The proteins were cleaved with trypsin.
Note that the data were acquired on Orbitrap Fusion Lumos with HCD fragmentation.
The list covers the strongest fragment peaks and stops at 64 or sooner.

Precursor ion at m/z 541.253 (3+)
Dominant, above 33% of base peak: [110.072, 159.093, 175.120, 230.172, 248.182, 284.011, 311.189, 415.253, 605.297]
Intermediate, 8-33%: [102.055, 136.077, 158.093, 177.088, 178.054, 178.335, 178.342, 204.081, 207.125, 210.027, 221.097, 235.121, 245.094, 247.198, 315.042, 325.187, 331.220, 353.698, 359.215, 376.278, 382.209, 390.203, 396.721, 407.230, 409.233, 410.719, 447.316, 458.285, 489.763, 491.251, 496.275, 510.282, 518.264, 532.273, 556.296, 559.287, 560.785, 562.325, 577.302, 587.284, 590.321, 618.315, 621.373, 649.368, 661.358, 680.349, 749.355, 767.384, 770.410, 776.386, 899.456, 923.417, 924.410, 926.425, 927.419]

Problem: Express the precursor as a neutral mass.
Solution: It is 1620.737 Da, since (m/z − 1.00728) × 3 gives that value.

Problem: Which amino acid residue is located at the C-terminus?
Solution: R, arginine.

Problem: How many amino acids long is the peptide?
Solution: Residues: 11.

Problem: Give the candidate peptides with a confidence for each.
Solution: (+229.16)-C(+57.02)QSWSSM(+15.99)TPHR, high

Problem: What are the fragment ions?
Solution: {"whole tag": 230.172, "imm(W)": 159.093, "y1+": 175.120, "imm(H)": 110.072, "b3+": 605.297, "b2+": 518.264, "y3+": 409.233, "y7-CH4SO+": 767.384, "b1+": 390.203, "y6-CH4SO+": 680.349, "a3+": 577.302, "b3-H2O+": 587.284, "y4+": 510.282, "y1-NH3+": 158.093}

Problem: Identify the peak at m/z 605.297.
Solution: m/z 605.297 corresponds to b3+, i.e. the first 3 residues (CQS), charge 1+.

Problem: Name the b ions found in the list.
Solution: b1, b2 and b3.